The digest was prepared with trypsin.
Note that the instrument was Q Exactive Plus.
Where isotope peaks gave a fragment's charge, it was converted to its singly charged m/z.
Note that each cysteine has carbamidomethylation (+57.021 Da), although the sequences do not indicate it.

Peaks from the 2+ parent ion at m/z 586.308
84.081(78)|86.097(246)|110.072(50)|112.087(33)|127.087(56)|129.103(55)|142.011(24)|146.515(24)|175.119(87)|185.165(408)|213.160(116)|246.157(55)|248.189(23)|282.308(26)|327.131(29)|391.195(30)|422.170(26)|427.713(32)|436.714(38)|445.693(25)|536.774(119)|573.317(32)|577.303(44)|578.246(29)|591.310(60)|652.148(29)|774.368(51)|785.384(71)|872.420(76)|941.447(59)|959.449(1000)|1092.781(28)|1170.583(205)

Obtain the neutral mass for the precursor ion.
In daltons, 1170.601, from (m/z − 1.00728) × 2.

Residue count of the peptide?
11 amino acid residues.

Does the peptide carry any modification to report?
Negative.

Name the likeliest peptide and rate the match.
  VISSGHTVSER, 99%

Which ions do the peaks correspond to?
{"175.119": "y1 +R", "391.195": "y3 +SE", "591.310": "y5 +TV", "785.384": "y7 +GH", "872.420": "y8 +S", "436.714": "y8++", "959.449": "y9 +S", "536.774": "y10++ +I", "213.160": "b2 +VI", "427.713": "y8-H2O++", "941.447": "y9-H2O", "185.165": "a2", "577.303": "precursor-H2O++", "86.097": "L/I immonium", "110.072": "H immonium", "112.087": "R-NH3 immonium"}

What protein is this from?
Spore protein YkvP/CgeB glycosyl transferase-like domain-containing protein (ALP65_01453, A0A3M5D9D4), residues 134 to 144; it is shared, with other genes numbering 2.

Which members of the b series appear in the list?
b2.

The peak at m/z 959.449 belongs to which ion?
The ion observed at m/z 959.449 is y9. It represents the last 9 residues (SSGHTVSER), charge 1+.